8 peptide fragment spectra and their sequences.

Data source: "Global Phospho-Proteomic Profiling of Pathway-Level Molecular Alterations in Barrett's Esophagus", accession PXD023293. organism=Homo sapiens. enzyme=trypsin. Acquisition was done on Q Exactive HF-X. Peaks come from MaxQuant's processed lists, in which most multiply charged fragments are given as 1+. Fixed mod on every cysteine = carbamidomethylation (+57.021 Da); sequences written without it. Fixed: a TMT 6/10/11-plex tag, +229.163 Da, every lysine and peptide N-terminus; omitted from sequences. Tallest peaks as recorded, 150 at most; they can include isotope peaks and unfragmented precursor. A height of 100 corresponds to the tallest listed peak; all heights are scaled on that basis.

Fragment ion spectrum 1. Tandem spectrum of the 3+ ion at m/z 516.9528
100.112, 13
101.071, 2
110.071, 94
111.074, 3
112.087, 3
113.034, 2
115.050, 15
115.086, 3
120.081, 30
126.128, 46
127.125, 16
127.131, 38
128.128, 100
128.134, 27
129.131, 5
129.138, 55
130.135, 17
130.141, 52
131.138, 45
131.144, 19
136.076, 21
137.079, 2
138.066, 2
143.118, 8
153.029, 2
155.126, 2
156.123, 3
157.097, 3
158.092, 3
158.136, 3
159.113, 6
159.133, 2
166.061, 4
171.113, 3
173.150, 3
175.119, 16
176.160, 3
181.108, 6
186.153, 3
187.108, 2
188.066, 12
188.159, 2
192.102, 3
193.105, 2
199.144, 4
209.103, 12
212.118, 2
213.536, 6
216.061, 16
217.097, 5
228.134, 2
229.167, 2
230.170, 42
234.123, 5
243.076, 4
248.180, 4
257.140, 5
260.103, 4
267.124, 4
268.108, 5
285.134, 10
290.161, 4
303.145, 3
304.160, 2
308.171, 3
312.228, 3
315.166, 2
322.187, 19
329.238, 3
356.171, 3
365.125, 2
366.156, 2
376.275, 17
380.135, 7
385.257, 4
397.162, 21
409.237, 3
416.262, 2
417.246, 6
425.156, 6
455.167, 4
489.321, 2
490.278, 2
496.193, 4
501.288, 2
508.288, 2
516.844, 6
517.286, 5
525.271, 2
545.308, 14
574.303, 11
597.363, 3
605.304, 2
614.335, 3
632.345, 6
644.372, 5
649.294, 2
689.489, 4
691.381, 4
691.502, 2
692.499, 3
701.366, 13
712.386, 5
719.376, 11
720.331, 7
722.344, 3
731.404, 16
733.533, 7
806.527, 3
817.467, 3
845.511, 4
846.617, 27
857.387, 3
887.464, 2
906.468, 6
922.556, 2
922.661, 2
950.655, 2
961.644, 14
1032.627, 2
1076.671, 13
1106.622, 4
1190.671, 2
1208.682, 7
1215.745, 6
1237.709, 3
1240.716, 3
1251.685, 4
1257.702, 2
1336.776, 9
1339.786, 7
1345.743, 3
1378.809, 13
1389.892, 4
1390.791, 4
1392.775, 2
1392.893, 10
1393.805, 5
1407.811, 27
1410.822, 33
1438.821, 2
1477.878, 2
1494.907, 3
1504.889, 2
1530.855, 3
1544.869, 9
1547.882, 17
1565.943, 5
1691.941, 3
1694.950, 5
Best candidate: VTDSSVSVQLRE (highly likely)
Calculated monoisotopic mass: 1547.8358 Da | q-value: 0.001 | Order not shown by the fragments: T2-D3, V8-Q9, R11-E12
Fragment matches: 101.071 [imm Q], 112.087 [imm R-NH3], 126.128 [reporter], 127.125 [reporter], 127.131 [reporter], 128.128 [reporter], 128.134 [reporter], 129.131 [reporter], 129.138 [reporter], 130.135 [reporter], 130.141 [reporter], 131.138 [reporter], 131.144 [reporter], 230.170 [tag ion], 304.160 [y2], 329.238 [b1], 417.246 [y3], 545.308 [b3], 614.335 [b4-H2O], 632.345 [b4], 644.372 [y5], 691.381 [a5], 701.366 [b5-H2O], 719.376 [b5], 731.404 [y6], 887.464 [b7-H2O]

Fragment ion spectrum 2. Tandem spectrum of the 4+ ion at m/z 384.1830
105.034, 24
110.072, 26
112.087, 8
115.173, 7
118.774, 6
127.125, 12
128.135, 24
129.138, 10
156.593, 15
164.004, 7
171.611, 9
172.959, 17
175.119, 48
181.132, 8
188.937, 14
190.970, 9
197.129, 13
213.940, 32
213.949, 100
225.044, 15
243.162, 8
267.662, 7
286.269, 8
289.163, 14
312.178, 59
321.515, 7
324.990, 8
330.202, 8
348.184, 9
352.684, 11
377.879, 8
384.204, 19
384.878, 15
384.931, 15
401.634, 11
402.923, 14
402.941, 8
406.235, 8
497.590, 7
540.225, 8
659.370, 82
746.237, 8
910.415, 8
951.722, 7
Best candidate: EGSRPM[+15.9949]M[+15.9949]GDHR (highly likely)
Calculated monoisotopic mass: 1532.7027 Da | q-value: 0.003 | Order not shown by the fragments: E1-R4, P5-D9
Fragment matches: 110.072 [imm H], 112.087 [imm R-NH3], 127.125 [reporter], 128.135 [reporter], 129.138 [reporter], 156.593 [y2++], 175.119 [y1], 312.178 [y2], 659.370 [b4]

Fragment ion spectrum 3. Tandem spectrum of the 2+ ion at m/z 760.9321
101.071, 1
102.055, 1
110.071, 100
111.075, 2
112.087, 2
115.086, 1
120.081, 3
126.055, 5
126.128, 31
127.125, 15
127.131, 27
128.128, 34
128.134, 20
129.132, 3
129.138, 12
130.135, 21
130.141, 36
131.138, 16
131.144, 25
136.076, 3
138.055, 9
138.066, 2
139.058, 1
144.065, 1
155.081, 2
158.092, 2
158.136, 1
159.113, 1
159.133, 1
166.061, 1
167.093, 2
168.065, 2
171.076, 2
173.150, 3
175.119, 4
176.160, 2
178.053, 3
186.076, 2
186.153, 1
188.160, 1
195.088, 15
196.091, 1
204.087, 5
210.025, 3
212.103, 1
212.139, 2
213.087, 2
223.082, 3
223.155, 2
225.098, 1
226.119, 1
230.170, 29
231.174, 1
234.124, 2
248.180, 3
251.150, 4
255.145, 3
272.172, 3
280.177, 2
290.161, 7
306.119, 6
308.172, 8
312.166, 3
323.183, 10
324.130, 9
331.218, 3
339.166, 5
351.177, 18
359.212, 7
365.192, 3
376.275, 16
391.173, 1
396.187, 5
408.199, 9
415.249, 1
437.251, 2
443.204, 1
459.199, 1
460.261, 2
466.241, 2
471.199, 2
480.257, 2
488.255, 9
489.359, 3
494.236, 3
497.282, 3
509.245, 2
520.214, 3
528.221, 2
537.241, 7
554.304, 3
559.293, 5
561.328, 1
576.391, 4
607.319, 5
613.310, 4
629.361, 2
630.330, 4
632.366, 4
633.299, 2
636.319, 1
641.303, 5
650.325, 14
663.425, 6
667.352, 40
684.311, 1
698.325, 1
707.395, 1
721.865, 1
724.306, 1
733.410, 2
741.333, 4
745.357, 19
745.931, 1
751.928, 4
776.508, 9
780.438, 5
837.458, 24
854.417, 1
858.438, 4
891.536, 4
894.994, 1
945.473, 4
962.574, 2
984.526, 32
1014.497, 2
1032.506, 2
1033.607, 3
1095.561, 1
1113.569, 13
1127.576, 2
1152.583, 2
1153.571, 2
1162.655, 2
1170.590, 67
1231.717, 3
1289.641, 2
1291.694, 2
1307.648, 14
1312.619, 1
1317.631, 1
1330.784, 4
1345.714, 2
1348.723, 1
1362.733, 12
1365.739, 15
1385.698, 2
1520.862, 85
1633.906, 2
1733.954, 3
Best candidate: EEAADLSSLK (highly likely)
Calculated monoisotopic mass: 1519.8499 Da | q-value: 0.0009 | Order not shown by the fragments: none
Fragment matches: 102.055 [imm E], 126.128 [reporter], 127.125 [reporter], 127.131 [reporter], 128.128 [reporter], 128.134 [reporter], 129.132 [reporter], 129.138 [reporter], 130.135 [reporter], 130.141 [reporter], 131.138 [reporter], 131.144 [reporter], 230.170 [tag ion], 231.174 [tag ion isotope], 331.218 [a1], 359.212 [b1], 376.275 [y1], 460.261 [a2], 488.255 [b2], 489.359 [y2], 559.293 [b3], 576.391 [y3], 630.330 [b4], 663.425 [y4], 745.357 [b5], 751.928 [p-H2O++], 776.508 [y5], 858.438 [b6], 891.536 [y6], 945.473 [b7], 962.574 [y7], 1014.497 [b8-H2O], 1032.506 [b8], 1033.607 [y8], 1127.576 [b9-H2O], 1162.655 [y9], 1520.862 [p]

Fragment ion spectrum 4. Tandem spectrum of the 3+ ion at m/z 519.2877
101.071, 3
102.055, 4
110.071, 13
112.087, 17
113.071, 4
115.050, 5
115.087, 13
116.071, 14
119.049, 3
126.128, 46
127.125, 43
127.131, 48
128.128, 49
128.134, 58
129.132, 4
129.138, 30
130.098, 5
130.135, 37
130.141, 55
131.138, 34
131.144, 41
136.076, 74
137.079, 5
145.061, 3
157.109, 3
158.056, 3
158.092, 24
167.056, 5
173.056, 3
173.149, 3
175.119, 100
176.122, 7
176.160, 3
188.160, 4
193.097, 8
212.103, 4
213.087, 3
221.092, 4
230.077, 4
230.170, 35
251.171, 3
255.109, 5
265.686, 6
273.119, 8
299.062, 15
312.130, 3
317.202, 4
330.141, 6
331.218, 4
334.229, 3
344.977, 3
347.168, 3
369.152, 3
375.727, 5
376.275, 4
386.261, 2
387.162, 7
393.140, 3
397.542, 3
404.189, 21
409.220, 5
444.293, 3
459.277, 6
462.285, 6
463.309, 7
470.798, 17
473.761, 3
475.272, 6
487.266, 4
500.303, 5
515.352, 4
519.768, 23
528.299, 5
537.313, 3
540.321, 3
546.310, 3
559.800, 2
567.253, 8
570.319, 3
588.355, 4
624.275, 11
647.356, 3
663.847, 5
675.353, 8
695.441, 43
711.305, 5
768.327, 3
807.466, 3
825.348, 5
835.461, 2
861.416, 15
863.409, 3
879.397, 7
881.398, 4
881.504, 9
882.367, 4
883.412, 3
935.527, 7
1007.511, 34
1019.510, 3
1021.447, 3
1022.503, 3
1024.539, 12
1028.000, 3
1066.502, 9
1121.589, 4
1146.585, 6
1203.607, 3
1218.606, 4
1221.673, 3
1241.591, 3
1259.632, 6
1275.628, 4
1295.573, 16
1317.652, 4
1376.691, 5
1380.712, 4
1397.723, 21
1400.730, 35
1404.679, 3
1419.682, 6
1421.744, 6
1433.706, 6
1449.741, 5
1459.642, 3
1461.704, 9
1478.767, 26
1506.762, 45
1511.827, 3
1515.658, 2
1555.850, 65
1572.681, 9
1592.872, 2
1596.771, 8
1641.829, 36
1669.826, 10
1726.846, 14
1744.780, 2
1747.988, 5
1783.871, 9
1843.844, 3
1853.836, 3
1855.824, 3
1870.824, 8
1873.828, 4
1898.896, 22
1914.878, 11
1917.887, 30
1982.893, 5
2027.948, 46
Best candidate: TQSEADYKR (almost certain)
Calculated monoisotopic mass: 1554.8408 Da | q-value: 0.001 | Order not shown by the fragments: A5-D6, Y7-K8
Fragment matches: 101.071 [imm Q], 102.055 [imm E], 112.087 [imm R-NH3], 126.128 [reporter], 127.125 [reporter], 127.131 [reporter], 128.128 [reporter], 128.134 [reporter], 129.132 [reporter], 129.138 [reporter], 130.135 [reporter], 130.141 [reporter], 131.138 [reporter], 131.144 [reporter], 136.076 [imm Y], 137.079 [imm Y isotope], 157.109 [y1-H2O], 158.092 [y1-NH3], 175.119 [y1], 176.122 [y1 isotope], 230.170 [tag ion], 331.218 [b1], 409.220 [y8+++], 459.277 [b2], 515.352 [y2-NH3], 528.299 [b3-H2O], 546.310 [b3], 647.356 [a4], 675.353 [b4], 695.441 [y3], 861.416 [b6], 881.504 [y5], 1555.850 [p]

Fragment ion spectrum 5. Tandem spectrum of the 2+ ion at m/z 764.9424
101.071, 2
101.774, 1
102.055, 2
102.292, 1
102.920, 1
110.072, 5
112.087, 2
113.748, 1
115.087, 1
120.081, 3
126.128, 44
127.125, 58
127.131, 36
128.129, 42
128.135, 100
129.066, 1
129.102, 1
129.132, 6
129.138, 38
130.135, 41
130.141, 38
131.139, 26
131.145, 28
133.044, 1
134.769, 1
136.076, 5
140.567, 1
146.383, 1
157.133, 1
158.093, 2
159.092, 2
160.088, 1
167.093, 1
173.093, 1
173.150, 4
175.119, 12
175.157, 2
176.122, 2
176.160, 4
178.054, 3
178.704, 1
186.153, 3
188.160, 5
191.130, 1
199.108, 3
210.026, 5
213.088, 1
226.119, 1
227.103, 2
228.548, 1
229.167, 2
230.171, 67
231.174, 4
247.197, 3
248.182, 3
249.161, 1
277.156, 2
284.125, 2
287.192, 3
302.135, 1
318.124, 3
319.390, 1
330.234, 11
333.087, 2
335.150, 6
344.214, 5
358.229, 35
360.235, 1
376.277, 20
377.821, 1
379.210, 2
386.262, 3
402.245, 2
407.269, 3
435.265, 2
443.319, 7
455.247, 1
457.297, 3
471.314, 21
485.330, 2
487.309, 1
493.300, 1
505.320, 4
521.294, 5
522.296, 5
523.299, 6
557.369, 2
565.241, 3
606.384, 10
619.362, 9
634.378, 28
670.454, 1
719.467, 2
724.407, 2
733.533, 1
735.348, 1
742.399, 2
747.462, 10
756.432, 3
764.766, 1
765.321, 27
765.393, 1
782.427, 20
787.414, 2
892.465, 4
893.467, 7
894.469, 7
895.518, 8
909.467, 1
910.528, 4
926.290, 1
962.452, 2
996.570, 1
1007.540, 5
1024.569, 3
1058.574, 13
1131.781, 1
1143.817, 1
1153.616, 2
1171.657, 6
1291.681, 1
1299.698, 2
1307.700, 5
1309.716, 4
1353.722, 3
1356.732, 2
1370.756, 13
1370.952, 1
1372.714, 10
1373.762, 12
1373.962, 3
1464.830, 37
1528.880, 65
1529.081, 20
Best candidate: QIYIYNEK (almost certain)
Calculated monoisotopic mass: 1527.8703 Da | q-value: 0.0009 | Order not shown by the fragments: none
Fragment matches: 101.071 [imm Q], 102.055 [imm E], 126.128 [reporter], 127.125 [reporter], 127.131 [reporter], 128.129 [reporter], 128.135 [reporter], 129.132 [reporter], 129.138 [reporter], 130.135 [reporter], 130.141 [reporter], 131.139 [reporter], 131.145 [reporter], 136.076 [imm Y], 230.171 [tag ion], 231.174 [tag ion isotope], 330.234 [a1], 358.229 [b1], 376.277 [y1], 443.319 [a2], 471.314 [b2], 487.309 [y2-H2O], 505.320 [y2], 606.384 [a3], 619.362 [y3], 634.378 [b3], 719.467 [a4], 747.462 [b4], 756.432 [p-NH3++], 782.427 [y4], 895.518 [y5], 910.528 [b5], 996.570 [a6], 1007.540 [b6-NH3], 1024.569 [b6], 1058.574 [y6], 1153.616 [b7], 1171.657 [y7], 1528.880 [p]

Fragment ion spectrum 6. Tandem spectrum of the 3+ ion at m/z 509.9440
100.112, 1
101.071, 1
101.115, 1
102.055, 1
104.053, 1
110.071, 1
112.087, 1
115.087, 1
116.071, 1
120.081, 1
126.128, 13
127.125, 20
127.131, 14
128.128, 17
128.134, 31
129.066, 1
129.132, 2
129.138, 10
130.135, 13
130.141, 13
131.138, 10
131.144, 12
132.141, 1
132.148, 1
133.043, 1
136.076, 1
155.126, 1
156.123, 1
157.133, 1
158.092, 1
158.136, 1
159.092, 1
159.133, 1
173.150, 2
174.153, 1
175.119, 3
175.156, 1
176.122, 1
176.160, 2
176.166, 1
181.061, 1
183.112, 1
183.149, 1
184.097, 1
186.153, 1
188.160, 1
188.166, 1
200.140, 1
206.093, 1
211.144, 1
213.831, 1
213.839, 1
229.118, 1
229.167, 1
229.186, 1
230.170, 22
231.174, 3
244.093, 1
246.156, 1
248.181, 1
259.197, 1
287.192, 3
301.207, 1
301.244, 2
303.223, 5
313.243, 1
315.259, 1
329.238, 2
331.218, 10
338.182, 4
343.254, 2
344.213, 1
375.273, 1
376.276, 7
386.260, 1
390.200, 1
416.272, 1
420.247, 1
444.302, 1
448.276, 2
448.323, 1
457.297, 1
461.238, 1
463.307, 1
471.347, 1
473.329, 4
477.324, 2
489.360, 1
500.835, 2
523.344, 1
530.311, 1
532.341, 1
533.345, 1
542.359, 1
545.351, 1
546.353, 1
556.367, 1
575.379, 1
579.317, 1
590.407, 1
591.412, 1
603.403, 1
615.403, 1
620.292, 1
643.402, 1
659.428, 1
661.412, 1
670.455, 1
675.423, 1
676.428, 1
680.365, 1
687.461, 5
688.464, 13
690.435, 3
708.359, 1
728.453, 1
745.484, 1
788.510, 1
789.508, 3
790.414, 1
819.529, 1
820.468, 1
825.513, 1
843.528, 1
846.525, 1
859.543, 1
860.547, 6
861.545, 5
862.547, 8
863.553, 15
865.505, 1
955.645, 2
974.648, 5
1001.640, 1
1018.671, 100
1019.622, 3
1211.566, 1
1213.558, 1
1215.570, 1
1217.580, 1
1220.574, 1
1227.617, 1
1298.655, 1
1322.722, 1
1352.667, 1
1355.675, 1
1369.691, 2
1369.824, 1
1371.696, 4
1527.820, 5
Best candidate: AFMECQKR (highly likely)
Calculated monoisotopic mass: 1526.8103 Da | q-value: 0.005 | Order not shown by the fragments: C5-K7
Fragment matches: 101.071 [imm Q], 102.055 [imm E], 104.053 [imm M], 112.087 [imm R-NH3], 120.081 [imm F], 126.128 [reporter], 127.125 [reporter], 127.131 [reporter], 128.128 [reporter], 128.134 [reporter], 129.132 [reporter], 129.138 [reporter], 130.135 [reporter], 130.141 [reporter], 131.138 [reporter], 131.144 [reporter], 132.141 [reporter isotope], 132.148 [reporter isotope], 133.043 [imm C(cam)], 158.092 [y1-NH3], 175.119 [y1], 176.122 [y1 isotope], 230.170 [tag ion], 231.174 [tag ion isotope], 301.207 [b1], 448.276 [b2], 579.317 [b3], 643.402 [y3-NH3], 680.365 [a4], 708.359 [b4], 820.468 [y4], 1227.617 [y7], 1527.820 [p]

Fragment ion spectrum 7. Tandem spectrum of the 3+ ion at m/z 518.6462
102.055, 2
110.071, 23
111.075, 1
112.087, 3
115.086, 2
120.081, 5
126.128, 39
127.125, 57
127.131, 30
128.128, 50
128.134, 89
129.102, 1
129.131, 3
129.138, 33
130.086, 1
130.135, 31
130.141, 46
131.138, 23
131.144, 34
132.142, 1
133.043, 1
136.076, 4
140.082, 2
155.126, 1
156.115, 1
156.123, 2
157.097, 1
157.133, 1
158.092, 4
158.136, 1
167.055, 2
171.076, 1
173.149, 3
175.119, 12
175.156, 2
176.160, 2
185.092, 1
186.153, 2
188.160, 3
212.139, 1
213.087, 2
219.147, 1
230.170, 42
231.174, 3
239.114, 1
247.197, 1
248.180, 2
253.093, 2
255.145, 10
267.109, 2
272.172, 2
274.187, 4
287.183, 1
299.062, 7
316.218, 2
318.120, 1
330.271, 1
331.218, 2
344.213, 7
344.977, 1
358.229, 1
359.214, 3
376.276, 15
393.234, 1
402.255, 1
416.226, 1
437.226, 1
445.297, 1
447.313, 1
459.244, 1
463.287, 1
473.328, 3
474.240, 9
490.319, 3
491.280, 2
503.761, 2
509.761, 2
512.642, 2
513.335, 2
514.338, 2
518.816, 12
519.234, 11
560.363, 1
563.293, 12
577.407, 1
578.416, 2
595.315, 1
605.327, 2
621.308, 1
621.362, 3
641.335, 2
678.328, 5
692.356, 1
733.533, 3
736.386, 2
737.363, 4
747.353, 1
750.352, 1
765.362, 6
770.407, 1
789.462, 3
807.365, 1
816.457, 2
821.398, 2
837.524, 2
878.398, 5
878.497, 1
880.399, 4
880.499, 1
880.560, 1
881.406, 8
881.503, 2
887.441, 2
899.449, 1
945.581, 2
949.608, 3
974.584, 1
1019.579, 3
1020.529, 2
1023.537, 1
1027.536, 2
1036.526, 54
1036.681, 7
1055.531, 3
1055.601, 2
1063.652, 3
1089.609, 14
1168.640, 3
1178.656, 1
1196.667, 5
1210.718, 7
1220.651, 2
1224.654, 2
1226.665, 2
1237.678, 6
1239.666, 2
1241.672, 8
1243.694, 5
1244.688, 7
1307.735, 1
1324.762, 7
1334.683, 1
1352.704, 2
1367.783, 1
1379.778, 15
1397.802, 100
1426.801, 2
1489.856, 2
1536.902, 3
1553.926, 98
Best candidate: NFNSEKK (highly likely)
Calculated monoisotopic mass: 1552.9182 Da | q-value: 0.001 | Order not shown by the fragments: none
Fragment matches: 102.055 [imm E], 120.081 [imm F], 126.128 [reporter], 127.125 [reporter], 127.131 [reporter], 128.128 [reporter], 128.134 [reporter], 129.131 [reporter], 129.138 [reporter], 130.135 [reporter], 130.141 [reporter], 131.138 [reporter], 131.144 [reporter], 132.142 [reporter isotope], 230.170 [tag ion], 231.174 [tag ion isotope], 316.218 [a1], 344.213 [b1], 376.276 [y1], 463.287 [a2], 491.280 [b2], 512.642 [p-H2O+++], 605.327 [b3], 692.356 [b4], 733.533 [y2], 821.398 [b5], 949.608 [y4], 1063.652 [y5], 1178.656 [b6], 1210.718 [y6], 1553.926 [p]

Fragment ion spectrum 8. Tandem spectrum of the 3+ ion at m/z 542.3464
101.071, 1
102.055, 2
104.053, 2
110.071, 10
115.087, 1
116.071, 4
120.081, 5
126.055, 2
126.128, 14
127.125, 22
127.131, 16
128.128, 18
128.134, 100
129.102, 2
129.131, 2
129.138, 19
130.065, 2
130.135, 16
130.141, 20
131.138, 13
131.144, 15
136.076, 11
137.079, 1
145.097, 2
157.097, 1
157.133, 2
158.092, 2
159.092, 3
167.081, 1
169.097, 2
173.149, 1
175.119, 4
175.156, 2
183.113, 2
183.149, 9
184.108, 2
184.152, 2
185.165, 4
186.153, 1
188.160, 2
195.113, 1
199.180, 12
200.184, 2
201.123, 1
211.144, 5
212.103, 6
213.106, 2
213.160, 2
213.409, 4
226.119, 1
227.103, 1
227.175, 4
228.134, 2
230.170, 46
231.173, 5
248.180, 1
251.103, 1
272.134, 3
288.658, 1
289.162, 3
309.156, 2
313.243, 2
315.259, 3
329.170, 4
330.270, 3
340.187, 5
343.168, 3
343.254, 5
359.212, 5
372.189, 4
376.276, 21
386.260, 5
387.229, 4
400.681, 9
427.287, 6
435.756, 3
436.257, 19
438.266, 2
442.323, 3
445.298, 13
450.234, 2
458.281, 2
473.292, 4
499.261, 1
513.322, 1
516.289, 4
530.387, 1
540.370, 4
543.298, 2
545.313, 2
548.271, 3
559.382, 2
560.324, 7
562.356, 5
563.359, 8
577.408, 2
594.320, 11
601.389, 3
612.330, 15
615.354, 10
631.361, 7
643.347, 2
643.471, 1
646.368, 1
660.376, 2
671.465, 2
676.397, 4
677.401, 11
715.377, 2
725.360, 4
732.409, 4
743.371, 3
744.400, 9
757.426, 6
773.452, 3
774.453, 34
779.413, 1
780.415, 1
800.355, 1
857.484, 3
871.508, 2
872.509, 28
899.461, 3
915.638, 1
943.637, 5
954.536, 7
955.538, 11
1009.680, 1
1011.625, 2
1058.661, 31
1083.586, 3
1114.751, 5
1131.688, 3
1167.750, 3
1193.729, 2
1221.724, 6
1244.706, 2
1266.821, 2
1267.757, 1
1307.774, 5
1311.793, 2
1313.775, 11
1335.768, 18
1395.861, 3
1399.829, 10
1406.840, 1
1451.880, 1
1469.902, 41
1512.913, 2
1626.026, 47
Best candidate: EVSAYIKK (highly likely)
Calculated monoisotopic mass: 1624.0168 Da | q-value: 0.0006 | Order not shown by the fragments: I6-K7
Fragment matches: 102.055 [imm E], 126.128 [reporter], 127.125 [reporter], 127.131 [reporter], 128.128 [reporter], 128.134 [reporter], 129.131 [reporter], 129.138 [reporter], 130.135 [reporter], 130.141 [reporter], 131.138 [reporter], 131.144 [reporter], 136.076 [imm Y], 137.079 [imm Y isotope], 230.170 [tag ion], 231.173 [tag ion isotope], 359.212 [b1], 376.276 [y1], 458.281 [b2], 545.313 [b3], 779.413 [b5], 1009.680 [y4], 1167.750 [y6], 1266.821 [y7]